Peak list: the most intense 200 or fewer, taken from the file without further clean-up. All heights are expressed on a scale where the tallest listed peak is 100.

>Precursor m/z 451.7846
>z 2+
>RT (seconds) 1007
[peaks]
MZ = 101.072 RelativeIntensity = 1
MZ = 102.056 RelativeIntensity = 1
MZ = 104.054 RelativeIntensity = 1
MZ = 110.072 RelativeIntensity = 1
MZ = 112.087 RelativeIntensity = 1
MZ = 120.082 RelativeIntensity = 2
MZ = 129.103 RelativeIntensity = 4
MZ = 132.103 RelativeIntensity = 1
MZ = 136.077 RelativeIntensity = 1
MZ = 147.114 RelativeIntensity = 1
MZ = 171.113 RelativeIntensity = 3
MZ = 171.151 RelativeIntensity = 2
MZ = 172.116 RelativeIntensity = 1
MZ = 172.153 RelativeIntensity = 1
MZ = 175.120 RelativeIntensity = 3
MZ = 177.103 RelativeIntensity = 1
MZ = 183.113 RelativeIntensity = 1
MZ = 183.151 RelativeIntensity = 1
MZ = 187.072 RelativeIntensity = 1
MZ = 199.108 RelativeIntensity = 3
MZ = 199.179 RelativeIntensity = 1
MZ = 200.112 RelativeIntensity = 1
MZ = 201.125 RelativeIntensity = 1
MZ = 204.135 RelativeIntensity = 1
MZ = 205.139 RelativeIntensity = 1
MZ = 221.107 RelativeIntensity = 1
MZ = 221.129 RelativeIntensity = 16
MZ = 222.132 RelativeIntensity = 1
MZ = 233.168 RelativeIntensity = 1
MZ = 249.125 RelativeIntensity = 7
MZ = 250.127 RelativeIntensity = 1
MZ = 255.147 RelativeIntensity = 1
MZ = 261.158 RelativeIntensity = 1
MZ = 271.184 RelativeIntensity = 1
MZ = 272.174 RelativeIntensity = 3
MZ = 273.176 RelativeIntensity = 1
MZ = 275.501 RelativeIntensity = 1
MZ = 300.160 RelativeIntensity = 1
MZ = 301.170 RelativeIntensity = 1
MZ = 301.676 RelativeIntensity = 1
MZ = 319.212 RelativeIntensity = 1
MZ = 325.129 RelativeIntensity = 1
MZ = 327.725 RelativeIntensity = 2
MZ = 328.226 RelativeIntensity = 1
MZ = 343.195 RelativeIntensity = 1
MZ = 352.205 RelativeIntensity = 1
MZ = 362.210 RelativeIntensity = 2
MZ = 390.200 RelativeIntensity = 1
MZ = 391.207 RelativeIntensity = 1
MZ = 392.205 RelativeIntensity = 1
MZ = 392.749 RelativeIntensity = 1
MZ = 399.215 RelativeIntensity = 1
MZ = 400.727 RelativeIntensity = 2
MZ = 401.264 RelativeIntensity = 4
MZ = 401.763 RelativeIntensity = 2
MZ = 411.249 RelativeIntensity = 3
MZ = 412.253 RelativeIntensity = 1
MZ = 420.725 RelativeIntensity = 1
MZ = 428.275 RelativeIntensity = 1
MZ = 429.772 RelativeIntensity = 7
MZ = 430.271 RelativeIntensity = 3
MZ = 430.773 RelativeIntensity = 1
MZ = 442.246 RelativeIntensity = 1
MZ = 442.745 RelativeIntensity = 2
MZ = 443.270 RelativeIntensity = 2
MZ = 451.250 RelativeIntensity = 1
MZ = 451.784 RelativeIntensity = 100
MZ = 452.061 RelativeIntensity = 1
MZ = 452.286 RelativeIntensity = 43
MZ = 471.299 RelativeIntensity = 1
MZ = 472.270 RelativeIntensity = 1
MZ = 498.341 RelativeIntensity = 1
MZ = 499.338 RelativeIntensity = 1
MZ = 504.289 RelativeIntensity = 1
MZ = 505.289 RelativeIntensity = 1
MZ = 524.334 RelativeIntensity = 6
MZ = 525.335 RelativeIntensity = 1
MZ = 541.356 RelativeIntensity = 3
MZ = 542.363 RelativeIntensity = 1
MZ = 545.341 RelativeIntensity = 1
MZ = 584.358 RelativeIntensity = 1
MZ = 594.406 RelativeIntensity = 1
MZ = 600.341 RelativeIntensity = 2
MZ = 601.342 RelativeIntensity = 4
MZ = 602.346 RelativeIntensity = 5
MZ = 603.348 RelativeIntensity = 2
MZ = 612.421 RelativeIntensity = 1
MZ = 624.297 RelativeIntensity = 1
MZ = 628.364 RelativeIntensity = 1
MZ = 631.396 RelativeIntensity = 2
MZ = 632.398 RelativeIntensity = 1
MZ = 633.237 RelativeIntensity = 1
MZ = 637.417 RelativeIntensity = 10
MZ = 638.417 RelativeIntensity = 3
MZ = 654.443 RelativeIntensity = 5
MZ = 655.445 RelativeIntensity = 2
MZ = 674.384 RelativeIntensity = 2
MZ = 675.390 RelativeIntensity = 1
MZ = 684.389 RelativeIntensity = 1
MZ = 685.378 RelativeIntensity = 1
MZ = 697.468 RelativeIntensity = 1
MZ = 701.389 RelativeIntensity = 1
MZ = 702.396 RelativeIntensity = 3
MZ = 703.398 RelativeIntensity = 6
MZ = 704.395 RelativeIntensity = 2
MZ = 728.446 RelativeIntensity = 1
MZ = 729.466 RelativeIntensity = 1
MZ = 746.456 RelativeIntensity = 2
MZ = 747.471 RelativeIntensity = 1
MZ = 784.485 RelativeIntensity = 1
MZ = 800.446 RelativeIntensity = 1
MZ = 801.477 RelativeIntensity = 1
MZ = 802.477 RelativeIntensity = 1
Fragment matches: 175.120: y1; 272.174: y2; 428.275: y3; 541.356: y4; 271.184: y4^2; 654.443: y5; 327.725: y5^2; 401.264: y6^2; 249.125: b2; 362.210: b3; 631.396: b5; 728.446: b6; 255.147: y2-NH3; 411.249: y3-NH3; 524.334: y4-NH3; 637.417: y5-NH3; 319.212: y5-NH3^2; 784.485: y6-NH3; 392.749: y6-NH3^2; 221.129: a2; 443.270: precursor-NH3^2; 451.784: precursor^2; 112.087: R-NH3 immonium; 120.082: F immonium; 222.132: a2 iso1; 250.127: b2 iso1; 273.176: y2 iso1; 328.226: y5^2 iso1; 401.763: y6^2 iso1; 412.253: y3-NH3 iso1; 452.286: precursor^2 iso1; 525.335: y4-NH3 iso1; 542.363: y4 iso1; 632.398: b5 iso1; 638.417: y5-NH3 iso1; 655.445: y5 iso1
Top hit: TFLIRPR (firm)
Mass error: +5.4 ppm; Matched intensity: 71%; Bond coverage: 6 of 6

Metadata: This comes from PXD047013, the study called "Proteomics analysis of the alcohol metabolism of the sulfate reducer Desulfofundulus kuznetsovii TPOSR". Sample from Desulfofundulus sp. TPOSR. Sample details: strain: TPOSR (DSM 110707); genome: GCF_011393055.1; material: cells; treatment: methanol (20 mM) as electron donor; time: mid-exponential phase. Protein digestion was performed with trypsin. The instrument in this experiment was Orbitrap Exploris 480; ions were fragmented by HCD.